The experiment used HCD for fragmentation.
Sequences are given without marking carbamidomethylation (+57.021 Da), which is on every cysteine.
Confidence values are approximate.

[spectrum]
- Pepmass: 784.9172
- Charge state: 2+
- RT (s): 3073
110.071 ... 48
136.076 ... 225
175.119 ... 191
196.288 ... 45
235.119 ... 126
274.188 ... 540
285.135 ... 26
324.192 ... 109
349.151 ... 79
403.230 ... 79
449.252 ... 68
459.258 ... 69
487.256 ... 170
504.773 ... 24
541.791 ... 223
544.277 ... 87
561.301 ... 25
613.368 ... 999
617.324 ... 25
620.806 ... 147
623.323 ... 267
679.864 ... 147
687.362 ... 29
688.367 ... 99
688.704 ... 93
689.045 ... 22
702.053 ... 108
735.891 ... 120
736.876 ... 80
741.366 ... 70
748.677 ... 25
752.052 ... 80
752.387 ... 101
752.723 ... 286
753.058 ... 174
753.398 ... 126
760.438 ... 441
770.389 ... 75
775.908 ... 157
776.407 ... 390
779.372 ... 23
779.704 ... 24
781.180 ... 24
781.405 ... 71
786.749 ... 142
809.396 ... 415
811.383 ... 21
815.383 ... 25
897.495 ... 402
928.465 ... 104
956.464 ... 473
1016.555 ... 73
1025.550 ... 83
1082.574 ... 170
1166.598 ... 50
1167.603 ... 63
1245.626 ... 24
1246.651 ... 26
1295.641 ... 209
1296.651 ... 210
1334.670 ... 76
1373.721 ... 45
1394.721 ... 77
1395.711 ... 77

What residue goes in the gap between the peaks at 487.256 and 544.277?
The gap comes to 57.021. The residue that fits is glycine (G), residue mass 57.021.

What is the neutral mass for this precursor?
Multiplying (m/z − 1.00728) by 2 gives a neutral mass of 1567.820 Da.

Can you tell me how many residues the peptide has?
13 amino acid residues.

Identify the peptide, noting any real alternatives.
  [Gln->pyro-Glu]-QVLYGQHFPIEVR, probability 99%

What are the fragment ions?
110.071 → Imm-H
136.076 → Imm-Y
175.119 → y1
274.188 → y2
285.135 → internal HF
324.192 → b3
349.151 → internal YGQ
403.230 → y3
449.252 → y7++
459.258 → a4
487.256 → b4
541.791 → y9++
544.277 → b5
613.368 → y5
623.323 → y10++
679.864 → y11++
760.438 → y6
775.908 → precursor-H2O++
776.407 → precursor-NH3++
781.405 → a7
809.396 → b7
897.495 → y7
928.465 → a8
956.464 → b8
1025.550 → y8
1082.574 → y9
1166.598 → b10
1167.603 → b10 isotope
1295.641 → b11
1296.651 → b11 isotope
1394.721 → b12

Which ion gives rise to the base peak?
The signal at m/z 613.368 corresponds to y5, namely the last 5 residues (PIEVR), charge 1+.

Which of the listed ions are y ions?
y1, y2, y3, y5, y6, y7, y8, y9, y10 and y11.

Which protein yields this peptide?
Signal transducer and activator of transcription 5A (STAT5A, P42229), residues 19 to 31.

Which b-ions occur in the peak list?
b3, b4, b5, b7, b8, b10, b11 and b12.